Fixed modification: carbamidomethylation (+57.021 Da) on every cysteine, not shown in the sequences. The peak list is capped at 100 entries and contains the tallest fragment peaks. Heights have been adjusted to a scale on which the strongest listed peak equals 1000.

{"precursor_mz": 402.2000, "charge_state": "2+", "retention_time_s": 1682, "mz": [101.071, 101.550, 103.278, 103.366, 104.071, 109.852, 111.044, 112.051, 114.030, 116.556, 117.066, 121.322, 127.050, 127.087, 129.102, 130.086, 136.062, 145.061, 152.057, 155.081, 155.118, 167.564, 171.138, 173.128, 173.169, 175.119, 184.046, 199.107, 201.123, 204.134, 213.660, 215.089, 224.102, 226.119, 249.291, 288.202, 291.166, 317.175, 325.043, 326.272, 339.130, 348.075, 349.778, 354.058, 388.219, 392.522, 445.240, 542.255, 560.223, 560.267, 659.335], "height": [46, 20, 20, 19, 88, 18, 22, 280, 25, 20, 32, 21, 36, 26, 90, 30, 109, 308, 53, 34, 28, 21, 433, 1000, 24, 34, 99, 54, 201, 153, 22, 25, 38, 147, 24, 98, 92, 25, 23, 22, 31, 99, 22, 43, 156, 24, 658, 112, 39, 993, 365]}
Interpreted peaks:
204.134 y2
291.166 y3
388.219 y4
445.240 y5
560.267 y6
659.335 y7
145.061 b1
129.102 y1-H2O
130.086 y1-NH3
542.255 y6-H2O
226.119 b2-H2O
117.066 a1
127.087 internal GP-CO
155.081 internal GP
Proposed peptide: [Carbamyl]-TVDGPSGK, 99%
Elemental formula: C32H54N10O14 | Monoisotopic mass: 802.3821 Da | Precursor error: +4.2 ppm | Share of listed intensity explained: 50% | Bonds covered: 6 of 7 | Source protein: Glyceraldehyde-3-phosphate dehydrogenase (GAPDH, P04406) | Location: 187-194 | Residues the ladder does not order: G7-K8

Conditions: This one is from Homo sapiens. Conditions of this sample: method: Q Exactive. Enzyme: trypsin. The experiment used HCD for fragmentation.